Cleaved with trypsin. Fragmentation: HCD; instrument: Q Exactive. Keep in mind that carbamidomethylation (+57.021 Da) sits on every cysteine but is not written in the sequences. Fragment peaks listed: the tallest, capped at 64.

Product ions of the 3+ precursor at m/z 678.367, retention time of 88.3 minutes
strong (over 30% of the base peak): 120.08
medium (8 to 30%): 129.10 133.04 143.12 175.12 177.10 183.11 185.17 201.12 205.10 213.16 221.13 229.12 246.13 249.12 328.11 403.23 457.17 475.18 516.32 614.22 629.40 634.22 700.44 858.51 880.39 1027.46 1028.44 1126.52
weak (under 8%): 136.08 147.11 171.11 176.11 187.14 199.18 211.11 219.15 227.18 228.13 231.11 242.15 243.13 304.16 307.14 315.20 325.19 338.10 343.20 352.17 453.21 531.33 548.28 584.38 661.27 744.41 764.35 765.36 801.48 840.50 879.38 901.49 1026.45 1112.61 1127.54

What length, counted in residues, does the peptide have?
The peptide has 20 residues.

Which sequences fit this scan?
KGLATLCIGGGM[Oxidation]GTALIVER, very strong

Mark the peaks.
133.04 immonium C(cam)
175.12 y1
304.16 y2
315.20 y5++
403.23 y3
516.32 y4
584.38 b6
629.40 y5
700.44 y6
744.41 b7
801.48 y7
840.50 y8-H2O
858.51 y8
1112.61 y12-CH4SO

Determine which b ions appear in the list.
b6 and b7.